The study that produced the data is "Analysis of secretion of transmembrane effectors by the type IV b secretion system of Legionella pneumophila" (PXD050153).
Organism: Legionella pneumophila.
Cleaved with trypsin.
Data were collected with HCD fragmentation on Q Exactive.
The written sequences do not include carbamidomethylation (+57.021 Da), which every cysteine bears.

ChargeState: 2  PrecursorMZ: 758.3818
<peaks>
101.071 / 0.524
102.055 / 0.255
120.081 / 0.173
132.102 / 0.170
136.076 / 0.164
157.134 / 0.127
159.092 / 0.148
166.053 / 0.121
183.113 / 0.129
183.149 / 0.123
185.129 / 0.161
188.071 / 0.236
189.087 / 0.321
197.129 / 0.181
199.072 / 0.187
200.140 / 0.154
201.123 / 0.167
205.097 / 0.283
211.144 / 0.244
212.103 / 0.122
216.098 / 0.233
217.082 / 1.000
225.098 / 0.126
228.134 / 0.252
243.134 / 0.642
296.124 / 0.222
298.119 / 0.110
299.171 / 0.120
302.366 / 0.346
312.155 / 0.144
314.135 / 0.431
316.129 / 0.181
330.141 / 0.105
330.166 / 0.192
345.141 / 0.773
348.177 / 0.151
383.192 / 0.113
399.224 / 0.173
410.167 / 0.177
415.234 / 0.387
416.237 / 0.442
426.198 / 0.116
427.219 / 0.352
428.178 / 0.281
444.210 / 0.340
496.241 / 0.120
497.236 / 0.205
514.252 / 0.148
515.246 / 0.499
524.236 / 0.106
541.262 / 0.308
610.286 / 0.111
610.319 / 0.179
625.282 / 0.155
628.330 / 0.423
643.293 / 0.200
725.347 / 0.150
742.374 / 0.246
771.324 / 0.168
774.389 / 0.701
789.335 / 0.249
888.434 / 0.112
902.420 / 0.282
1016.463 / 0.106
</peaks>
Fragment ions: 132.102 (y1 +L) | 348.177 (y3 +SE) | 774.389 (y7) | 888.434 (y8 +N) | 217.082 (b2 +SE) | 345.141 (b3 +Q) | 444.210 (b4 +V) | 515.246 (b5 +A) | 628.330 (b6 +L) | 742.374 (b7 +N) | 243.134 (y2-H2O) | 330.166 (y3-H2O) | 199.072 (b2-H2O) | 426.198 (b4-H2O) | 497.236 (b5-H2O) | 610.319 (b6-H2O) | 725.347 (b7-NH3) | 189.087 (a2) | 157.134 (int(AL-CO)) | 183.113 (int(IS-H2O)) | 185.129 (int(AL)) | 200.140 (int(QV-CO)) | 201.123 (int(IS)) | 212.103 (int(NP)) | 228.134 (int(QV)) | 296.124 (int(PSE-H2O)) | 299.171 (int(QVA)) | 314.135 (int(PSE)) | 427.219 (int(PSEI)) | 428.178 (int(NPSE)) | 514.252 (int(PSEIS)) | 643.293 (int(PSEISE)) | 101.071 (imm Q) | 102.055 (imm E)
Proposed peptide: SEQVALNPSEISEL
Estimated confidence: 99%
Calculated mass: 1514.7464 Da
Explained intensity: 63%
Bonds covered: 8 of 13
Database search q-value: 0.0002
Order not shown by the fragments: S1-E2, P8-I11, S12-E13